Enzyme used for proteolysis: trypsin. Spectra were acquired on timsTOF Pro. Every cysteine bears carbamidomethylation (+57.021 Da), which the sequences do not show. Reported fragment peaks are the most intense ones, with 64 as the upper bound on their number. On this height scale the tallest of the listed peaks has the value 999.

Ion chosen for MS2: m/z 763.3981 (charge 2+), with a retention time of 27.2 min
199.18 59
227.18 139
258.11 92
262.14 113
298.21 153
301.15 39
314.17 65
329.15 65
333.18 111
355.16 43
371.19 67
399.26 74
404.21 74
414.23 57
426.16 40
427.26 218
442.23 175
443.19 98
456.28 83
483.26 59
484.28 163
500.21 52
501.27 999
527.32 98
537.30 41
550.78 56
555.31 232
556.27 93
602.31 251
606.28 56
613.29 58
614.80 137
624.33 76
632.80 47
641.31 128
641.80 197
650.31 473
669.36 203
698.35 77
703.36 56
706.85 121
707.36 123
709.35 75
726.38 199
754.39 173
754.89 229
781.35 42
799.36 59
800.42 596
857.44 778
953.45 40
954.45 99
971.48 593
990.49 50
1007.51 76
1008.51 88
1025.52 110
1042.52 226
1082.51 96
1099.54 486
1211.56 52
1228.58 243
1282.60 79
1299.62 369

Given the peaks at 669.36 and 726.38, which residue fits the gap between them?
The difference is 57.02, which corresponds to glycine (G), residue mass 57.02.

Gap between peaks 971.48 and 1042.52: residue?
Observed 71.04, residue mass 71.04, matched to alanine (A).

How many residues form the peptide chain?
Peptide length = 16 residues.

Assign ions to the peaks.
y(2) +DK at 262.14 | y(3) +A at 333.18 | y(4) +A at 404.21 | y(5) +P at 501.27 | y(6) +T at 602.31 | y(7) +T at 703.36 | y(8) +P at 800.42 | y(9) +G at 857.44 | y(10) +N at 971.48 | y(11) +A at 1042.52 | y(12) +G at 1099.54 | y(13) +E at 1228.58 | y(13)²⁺ at 614.80 | y(14) +A at 1299.62 | y(14)²⁺ at 650.31 | y(15)²⁺ +I at 706.85 | b(2) +II at 227.18 | b(3) +A at 298.21 | b(4) +E at 427.26 | b(5) +G at 484.28 | b(6) +A at 555.31 | b(7) +N at 669.36 | b(8) +G at 726.38 | b(11) +PTT at 1025.52 | y(5)-H2O at 483.26 | y(10)-NH3 at 954.45 | y(12)-NH3 at 1082.51 | y(13)-NH3 at 1211.56 | y(13)-NH3²⁺ at 606.28 | y(14)-NH3 at 1282.60 | y(14)-H2O²⁺ at 641.31 | y(14)-NH3²⁺ at 641.80 | b(6)-H2O at 537.30 | b(8)-NH3 at 709.35 | b(11)-H2O at 1007.51 | a(2) at 199.18 | a(4) at 399.26 | a(5) at 456.28 | a(6) at 527.32 | p-H2O²⁺ at 754.39 | p-NH3²⁺ at 754.89 | int AEG at 258.11 | int IAE at 314.17 | int AEGA at 329.15 | int PAAD at 355.16 | int IAEG at 371.19 | y(15)²⁺ M+1 at 707.36 | b(11)-H2O M+1 at 1008.51

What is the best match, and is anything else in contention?
IIAEGANGPTTPAADK
Match confidence: high

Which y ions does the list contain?
y2, y3, y4, y5, y6, y7, y8, y9, y10, y11, y12, y13, y14 and y15.

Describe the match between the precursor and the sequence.
Referenced to the computed m/z of 763.3965, the error is +2.1 ppm.

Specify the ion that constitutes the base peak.
The annotation at m/z 501.27 is y(5), which stands for the last 5 residues (PAADK), charge 1+.